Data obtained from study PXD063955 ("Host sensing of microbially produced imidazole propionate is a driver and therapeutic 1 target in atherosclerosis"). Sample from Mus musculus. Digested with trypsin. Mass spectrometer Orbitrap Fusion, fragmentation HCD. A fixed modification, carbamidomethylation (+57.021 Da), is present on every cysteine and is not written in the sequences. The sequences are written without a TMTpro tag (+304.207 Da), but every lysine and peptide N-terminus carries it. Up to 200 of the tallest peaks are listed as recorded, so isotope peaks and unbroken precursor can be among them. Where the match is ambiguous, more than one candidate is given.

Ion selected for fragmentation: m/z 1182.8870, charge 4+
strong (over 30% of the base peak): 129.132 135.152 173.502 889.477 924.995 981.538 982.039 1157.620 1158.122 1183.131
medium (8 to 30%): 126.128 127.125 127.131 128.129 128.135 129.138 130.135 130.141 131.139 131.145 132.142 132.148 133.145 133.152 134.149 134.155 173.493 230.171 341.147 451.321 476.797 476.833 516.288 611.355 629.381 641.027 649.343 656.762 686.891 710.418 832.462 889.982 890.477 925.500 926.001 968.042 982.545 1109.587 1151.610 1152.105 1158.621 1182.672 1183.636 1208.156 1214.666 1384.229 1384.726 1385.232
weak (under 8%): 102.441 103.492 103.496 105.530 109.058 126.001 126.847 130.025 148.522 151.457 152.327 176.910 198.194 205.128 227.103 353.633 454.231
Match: SHCIAEVEKDAIPENLPPLTADFAEDKDVCK
Posterior probability: 0.90
Elemental formula: C183[13C]28H339N43[15N]8O65S2 | Precursor error: +5.4 ppm | Cleavages seen: 10 of 30 | Protein's organism: Bos taurus | Order not fixed by the main ion series: S1-D10, P13-N15, P17-E25, K27-D28
Peak assignments: 126.13 reporter ion, 127.13 reporter ion, 127.13 reporter ion, 128.13 reporter ion, 128.14 reporter ion, 129.13 reporter ion, 129.14 reporter ion, 130.14 reporter ion, 130.14 reporter ion, 131.14 reporter ion, 131.15 reporter ion, 132.14 reporter ion, 132.15 reporter ion, 133.15 reporter ion, 133.15 reporter ion, 134.15 reporter ion, 134.16 reporter ion, 135.15 reporter ion, 227.10 PE internal, 341.15 PEN internal, 451.32 y1, 454.23 IPEN internal, 611.36 y2, 629.38 y5++, 686.89 y6++, 710.42 y3, 889.48 b10++, 889.98 b10++ isotope, 890.48 b10++ 2nd isotope, 925.00 b11++, 925.50 b11++ isotope, 926.00 b11++ 2nd isotope, 981.54 b12++, 982.04 b12++ isotope, 982.55 b12++ 2nd isotope, 1151.61 b15++, 1152.11 b15++ isotope, 1157.62 y15++, 1158.12 y15++ isotope, 1158.62 y15++ 2nd isotope, 1208.16 b16++, 1384.23 y19++, 1384.73 y19++ isotope, 1385.23 y19++ 2nd isotope